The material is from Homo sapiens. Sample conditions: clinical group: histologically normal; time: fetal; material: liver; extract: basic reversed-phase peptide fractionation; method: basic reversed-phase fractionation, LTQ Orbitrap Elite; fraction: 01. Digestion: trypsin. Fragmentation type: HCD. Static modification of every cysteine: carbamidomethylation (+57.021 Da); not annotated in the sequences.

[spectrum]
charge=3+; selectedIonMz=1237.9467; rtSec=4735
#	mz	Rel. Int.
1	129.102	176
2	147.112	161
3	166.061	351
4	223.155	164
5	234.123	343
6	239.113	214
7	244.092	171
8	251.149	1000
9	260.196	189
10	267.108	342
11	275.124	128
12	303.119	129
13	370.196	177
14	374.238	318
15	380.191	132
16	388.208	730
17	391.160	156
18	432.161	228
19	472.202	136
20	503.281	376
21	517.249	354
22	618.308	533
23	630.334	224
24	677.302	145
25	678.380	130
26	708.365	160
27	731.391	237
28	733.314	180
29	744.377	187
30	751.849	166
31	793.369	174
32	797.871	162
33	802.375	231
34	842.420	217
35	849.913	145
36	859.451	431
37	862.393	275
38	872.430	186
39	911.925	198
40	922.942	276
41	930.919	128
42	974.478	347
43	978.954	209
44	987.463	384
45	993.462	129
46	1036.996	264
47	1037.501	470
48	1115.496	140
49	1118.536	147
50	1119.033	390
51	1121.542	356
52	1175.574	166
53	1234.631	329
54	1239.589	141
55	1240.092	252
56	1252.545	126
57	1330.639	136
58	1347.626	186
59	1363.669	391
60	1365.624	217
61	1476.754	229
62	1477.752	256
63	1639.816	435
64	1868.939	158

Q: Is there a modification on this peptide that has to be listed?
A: Nope.

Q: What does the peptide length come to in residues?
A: Its length is 30 residues.

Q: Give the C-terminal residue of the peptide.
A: Lysine (K)

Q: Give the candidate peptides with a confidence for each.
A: IHHELNQFCSVHTLQEVYIELFDQIDENLK
Posterior probability: 99%

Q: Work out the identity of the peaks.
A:
m/z 129.102: y1-H2O
m/z 147.112: y1
m/z 223.155: a2
m/z 239.113: int. HT
m/z 244.092: int. DQ
m/z 251.149: b2
m/z 260.196: y2
m/z 267.108: int. HE
m/z 275.124: int. HH
m/z 370.196: b3-H2O
m/z 374.238: y3
m/z 380.191: int. HEL
m/z 388.208: b3
m/z 391.160: int. FDQ
m/z 472.202: int. DQID
m/z 503.281: y4
m/z 517.249: b4
m/z 618.308: y5
m/z 630.334: b5
m/z 731.391: y6
m/z 744.377: b6
m/z 751.849: b12²⁺
m/z 793.369: b13-H2O²⁺
m/z 802.375: b13²⁺
m/z 842.420: y7-NH3
m/z 849.913: b14-H2O²⁺
m/z 859.451: y7
m/z 872.430: b7
m/z 922.942: b15²⁺
m/z 974.478: y8
m/z 978.954: b16-NH3²⁺
m/z 987.463: b16²⁺
m/z 1036.996: b17²⁺
m/z 1037.501: b17²⁺ 13C
m/z 1118.536: b18²⁺
m/z 1121.542: y9
m/z 1234.631: y10
m/z 1239.589: b20²⁺
m/z 1240.092: b20²⁺ 13C
m/z 1347.626: b11-H2O
m/z 1363.669: y11
m/z 1365.624: b11
m/z 1476.754: y12
m/z 1477.752: y12 13C
m/z 1639.816: y13